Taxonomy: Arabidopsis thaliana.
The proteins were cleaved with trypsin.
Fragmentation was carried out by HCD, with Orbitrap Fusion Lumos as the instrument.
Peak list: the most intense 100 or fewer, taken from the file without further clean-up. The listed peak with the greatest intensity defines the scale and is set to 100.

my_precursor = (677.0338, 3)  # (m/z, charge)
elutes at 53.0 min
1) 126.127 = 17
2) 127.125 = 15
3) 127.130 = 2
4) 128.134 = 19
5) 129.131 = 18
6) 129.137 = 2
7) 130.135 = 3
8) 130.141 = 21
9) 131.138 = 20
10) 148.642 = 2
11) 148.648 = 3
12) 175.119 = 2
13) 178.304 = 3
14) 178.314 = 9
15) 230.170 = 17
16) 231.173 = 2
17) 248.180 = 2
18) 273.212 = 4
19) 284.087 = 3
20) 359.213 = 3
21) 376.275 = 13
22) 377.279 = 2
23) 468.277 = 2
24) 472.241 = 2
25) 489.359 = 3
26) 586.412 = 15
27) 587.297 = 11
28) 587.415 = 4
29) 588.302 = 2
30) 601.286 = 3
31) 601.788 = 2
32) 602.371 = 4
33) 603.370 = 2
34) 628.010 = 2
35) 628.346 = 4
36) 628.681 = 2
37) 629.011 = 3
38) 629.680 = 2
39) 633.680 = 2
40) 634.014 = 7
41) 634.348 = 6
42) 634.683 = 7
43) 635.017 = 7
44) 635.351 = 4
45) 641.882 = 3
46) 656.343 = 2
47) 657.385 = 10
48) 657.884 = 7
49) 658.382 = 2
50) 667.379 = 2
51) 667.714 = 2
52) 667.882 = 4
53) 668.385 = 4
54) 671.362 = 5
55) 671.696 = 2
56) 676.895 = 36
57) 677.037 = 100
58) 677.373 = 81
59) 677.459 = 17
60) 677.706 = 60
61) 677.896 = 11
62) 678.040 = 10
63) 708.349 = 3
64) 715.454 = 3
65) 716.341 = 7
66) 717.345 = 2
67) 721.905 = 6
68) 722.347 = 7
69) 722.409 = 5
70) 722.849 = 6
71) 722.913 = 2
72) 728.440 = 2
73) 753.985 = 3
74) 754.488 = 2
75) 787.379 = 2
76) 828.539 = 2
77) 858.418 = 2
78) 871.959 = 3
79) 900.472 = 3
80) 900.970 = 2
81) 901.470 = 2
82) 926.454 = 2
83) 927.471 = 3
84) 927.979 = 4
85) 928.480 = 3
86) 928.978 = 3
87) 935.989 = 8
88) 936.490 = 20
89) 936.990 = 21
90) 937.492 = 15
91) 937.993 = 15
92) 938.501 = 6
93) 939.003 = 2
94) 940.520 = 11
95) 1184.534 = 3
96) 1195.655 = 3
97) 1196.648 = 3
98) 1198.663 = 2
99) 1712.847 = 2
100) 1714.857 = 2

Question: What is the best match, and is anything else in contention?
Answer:
#1 [+229.1629]-GNADEAREELEPLK[+229.1629] (0.90)

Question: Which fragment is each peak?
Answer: reporter ion at 126.127 | reporter ion at 127.125 | reporter ion at 127.130 | reporter ion at 128.134 | reporter ion at 129.131 | reporter ion at 129.137 | reporter ion at 130.135 | reporter ion at 130.141 | reporter ion at 131.138 | tag ion at 230.170 | tag ion 13C at 231.173 | y1 at 376.275 | y1 13C at 377.279 | b7^2 at 472.241 | y2 at 489.359 | y3 at 586.412 | b4 at 587.297 | y3 13C at 587.415 | b4 13C at 588.302 | b9^2 at 601.286 | b9^2 13C at 601.788 | y9^2 at 657.385 | y9^2 13C at 657.884 | y9^2 13C2 at 658.382 | precursor-NH3^3 at 671.362 | precursor-NH3^3 13C at 671.696 | precursor^3 at 677.037 | precursor^3 13C at 677.373 | precursor^3 13C2 at 677.706 | precursor^3 13C3 at 678.040 | y4 at 715.454 | b5 at 716.341 | b5 13C at 717.345 | y10^2 at 721.905 | b11^2 at 722.347 | y10^2 13C at 722.409 | b11^2 13C at 722.849 | y10^2 13C2 at 722.913 | b6 at 787.379 | y5 at 828.539 | y13^2 at 871.959 | b7-NH3 at 926.454 | b9-NH3 at 1184.534

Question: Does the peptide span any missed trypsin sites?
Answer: The sequence shows 1: after R7.

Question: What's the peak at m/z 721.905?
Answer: The peak at m/z 721.905 is y10^2: the last 10 residues (EAREELEPLK), charge 2+.

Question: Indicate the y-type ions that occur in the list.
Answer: y1, y2, y3, y4, y5, y9, y10 and y13.